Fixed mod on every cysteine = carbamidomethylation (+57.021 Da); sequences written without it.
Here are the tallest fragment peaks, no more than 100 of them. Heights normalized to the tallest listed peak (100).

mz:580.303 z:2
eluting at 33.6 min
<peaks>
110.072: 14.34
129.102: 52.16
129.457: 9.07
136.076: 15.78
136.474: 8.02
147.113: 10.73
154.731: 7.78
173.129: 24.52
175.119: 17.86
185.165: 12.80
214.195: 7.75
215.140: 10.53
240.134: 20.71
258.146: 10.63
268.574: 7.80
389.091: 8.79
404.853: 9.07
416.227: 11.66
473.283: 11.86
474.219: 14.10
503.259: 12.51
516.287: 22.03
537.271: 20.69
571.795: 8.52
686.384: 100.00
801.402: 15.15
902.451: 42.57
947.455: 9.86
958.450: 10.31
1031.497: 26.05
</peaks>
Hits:
1. KETDPVSVER, probability 0.99
Mods: none; Formula: C48H82N14O19; Intensity explained: 46%; Bond coverage: 5 of 9; Stretches of unproven order: P5-E9
Fragment ions: 175.119 y1 | 686.384 y6 | 801.402 y7 | 902.451 y8 | 1031.497 y9 | 258.146 b2 | 474.219 b4 | 240.134 b2-H2O | 571.795 precursor-NH3 2+

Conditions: The digesting enzyme was trypsin. The fragmentation method was HCD.